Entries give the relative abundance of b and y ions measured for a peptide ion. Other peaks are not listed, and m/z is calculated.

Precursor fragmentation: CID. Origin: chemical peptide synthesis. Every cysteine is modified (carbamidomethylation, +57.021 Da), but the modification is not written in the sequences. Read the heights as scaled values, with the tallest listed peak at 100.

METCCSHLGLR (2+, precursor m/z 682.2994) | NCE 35
261.090 7 b2
288.203 4 y2
345.224 31 y3
362.138 4 b3
421.719 3 y7++
458.309 27 y4
501.734 13 y8++
510.191 3 b8++
522.169 3 b4
552.258 100 y9++
595.367 23 y5
616.779 20 y10++
769.231 2 b6
842.430 38 y7
906.290 19 b7
1002.461 27 y8
1019.374 37 b8
1076.396 6 b9
1103.508 32 y9
1189.480 19 b10
1232.551 2 y10

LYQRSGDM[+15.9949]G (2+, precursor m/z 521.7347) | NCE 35
223.075 6 y2
277.155 42 b2
319.632 2 y6++
338.102 10 y3
383.661 10 y7++
395.123 7 y4
405.213 6 b3
465.193 19 y8++
482.155 21 y5
484.219 37 b8++
561.314 14 b4
638.256 31 y6
648.346 13 b5
705.368 8 b6
766.315 100 y7
820.395 17 b7
929.378 6 y8

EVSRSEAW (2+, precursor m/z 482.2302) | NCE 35
205.097 100 y1
229.118 6 b2
276.134 43 y2
316.150 4 b3
368.175 2 y6++
380.185 4 b7++
405.177 2 y3
492.209 4 y4
648.310 4 y5
688.326 9 b6
735.342 20 y6
759.363 35 b7